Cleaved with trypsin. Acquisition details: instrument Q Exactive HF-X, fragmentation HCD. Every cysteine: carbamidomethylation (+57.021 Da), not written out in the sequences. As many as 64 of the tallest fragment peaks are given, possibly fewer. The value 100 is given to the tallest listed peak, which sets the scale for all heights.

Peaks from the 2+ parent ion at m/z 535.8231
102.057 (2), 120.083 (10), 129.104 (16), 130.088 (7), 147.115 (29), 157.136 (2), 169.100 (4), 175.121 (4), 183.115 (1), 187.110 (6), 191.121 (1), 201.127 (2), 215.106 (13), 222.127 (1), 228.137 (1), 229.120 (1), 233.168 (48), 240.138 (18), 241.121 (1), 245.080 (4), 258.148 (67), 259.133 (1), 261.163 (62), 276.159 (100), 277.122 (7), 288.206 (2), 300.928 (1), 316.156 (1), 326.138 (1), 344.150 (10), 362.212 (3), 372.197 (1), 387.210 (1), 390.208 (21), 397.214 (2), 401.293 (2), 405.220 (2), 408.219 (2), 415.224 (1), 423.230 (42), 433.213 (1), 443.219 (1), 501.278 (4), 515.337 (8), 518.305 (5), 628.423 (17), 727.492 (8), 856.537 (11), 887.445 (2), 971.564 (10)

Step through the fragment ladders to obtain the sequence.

The precursor's neutral mass is 1069.632 Da, given m/z 535.8231 and charge 2+.

y ladder, read from the C-terminal end, beginning with water plus a proton (19.018):
y1 175.121: +156.103 = R
y2 288.206: +113.085 = L/I
y3 401.293: +113.087 = L/I
y4 515.337: +114.044 = N
y5 628.423: +113.086 = L/I
y6 727.492: +99.069 = V
y7 856.537: +129.045 = E
y8 971.564: +115.027 = D
Difference between MH+ and the last y ion: 99.07 = V

b ladder, read from the N-terminal end, beginning with a proton (1.007):
b2 215.106: +214.099 = maybe D + V; order not shown
b3 344.150: +129.044 = E
b4 443.219: +99.069 = V

The peptide that matches is VDEVLNLIR, with a calculated mass of 1069.613 Da. The mass differences alone cannot distinguish L from I.

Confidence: 99%
Fragment annotation: 175.12 [y1] | 288.21 [y2] | 401.29 [y3] | 515.34 [y4] | 628.42 [y5] | 727.49 [y6] | 856.54 [y7] | 971.56 [y8] | 215.11 [b2] | 344.15 [b3] | 443.22 [b4] | 326.14 [b3-18] | 187.11 [a2] | 316.16 [a3] | 415.22 [a4] | 102.06 [imm. E]